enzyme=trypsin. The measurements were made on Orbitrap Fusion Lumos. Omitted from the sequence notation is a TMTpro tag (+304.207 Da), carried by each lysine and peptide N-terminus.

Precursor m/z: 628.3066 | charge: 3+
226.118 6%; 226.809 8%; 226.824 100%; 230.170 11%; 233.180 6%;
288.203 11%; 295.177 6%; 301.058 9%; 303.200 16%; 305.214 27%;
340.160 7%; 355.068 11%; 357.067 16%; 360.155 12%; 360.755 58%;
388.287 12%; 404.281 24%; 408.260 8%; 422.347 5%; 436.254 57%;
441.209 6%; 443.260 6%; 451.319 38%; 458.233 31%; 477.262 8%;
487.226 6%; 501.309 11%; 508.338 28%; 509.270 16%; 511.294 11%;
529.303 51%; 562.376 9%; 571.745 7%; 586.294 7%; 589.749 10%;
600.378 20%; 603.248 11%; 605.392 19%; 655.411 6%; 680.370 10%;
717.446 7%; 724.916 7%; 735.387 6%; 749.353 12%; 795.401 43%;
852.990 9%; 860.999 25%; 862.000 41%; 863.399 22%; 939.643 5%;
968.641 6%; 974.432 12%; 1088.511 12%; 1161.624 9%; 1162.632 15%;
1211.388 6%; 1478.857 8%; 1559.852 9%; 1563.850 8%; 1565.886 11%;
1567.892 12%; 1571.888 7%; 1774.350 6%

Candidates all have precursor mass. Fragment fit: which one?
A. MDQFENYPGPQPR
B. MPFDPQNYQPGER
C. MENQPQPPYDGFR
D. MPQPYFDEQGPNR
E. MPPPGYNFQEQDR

The answer is MPFDPQNYQPGER, option B.

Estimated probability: 99%
Explained peaks:
305.214: intact tag
340.160: internal PQN
360.155: internal PFD
408.260: a1+
436.254: b1+
441.209: y4-NH3+
458.233: y4+
487.226: y8-H2O++
586.294: y5+
680.370: b3+
749.353: y6+
795.401: b4+
863.399: y7+
974.432: y8-NH3+
1088.511: y9+